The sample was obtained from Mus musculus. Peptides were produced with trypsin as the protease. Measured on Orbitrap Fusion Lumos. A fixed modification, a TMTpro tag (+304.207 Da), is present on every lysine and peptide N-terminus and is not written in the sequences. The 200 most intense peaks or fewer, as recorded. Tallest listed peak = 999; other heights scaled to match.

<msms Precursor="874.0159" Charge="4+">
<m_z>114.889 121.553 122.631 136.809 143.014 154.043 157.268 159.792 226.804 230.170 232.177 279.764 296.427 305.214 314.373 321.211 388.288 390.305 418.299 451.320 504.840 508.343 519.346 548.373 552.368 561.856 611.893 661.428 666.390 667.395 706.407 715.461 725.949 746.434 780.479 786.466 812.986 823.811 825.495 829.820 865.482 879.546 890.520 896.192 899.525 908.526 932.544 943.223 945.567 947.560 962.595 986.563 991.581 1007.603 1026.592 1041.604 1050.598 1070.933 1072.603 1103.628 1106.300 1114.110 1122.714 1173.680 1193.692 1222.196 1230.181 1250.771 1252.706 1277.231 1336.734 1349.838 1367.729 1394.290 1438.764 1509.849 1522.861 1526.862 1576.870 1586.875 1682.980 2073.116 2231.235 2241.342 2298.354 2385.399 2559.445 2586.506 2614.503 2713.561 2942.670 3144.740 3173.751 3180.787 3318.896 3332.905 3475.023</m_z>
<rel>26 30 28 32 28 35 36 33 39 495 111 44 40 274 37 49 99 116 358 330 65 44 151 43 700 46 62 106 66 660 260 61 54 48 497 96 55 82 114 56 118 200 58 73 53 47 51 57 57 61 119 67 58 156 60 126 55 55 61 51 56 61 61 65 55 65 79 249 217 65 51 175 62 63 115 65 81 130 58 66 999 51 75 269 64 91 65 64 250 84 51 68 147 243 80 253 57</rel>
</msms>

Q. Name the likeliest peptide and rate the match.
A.
1. ITGKNQVTATKADGSTQVIDTK (0.99)

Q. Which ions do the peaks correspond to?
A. 552.368 y2, 667.395 y3, 780.479 y4, 418.299 b1, 451.320 y1, 305.214 whole tag, 2241.342 b13, 2614.503 b17, 1250.771 b6, 1252.706 y9, 879.546 y5, 1349.838 b7, 1007.603 y6, 519.346 b2, 390.305 a1, 1438.764 y11, 2385.399 b15, 2713.561 b18, 986.563 y13^2, 504.840 b4^2, 2586.506 a17, 2298.354 b14, 1367.729 y10, 1072.603 y15^2, 1122.714 b5, 725.949 b8^2, 561.856 b5^2, 548.373 a3

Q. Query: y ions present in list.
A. y1, y2, y3, y4, y5, y6, y9, y10, y11, y13 and y15.

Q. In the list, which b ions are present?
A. b1, b2, b4, b5, b6, b7, b8, b13, b14, b15, b17 and b18.

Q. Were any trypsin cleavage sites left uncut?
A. Missed after K4 and K11; count 2.

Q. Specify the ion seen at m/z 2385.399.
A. The ion b15 gives the peak at m/z 2385.399; it corresponds to the first 15 residues (ITGKNQVTATKADGS), charge 1+.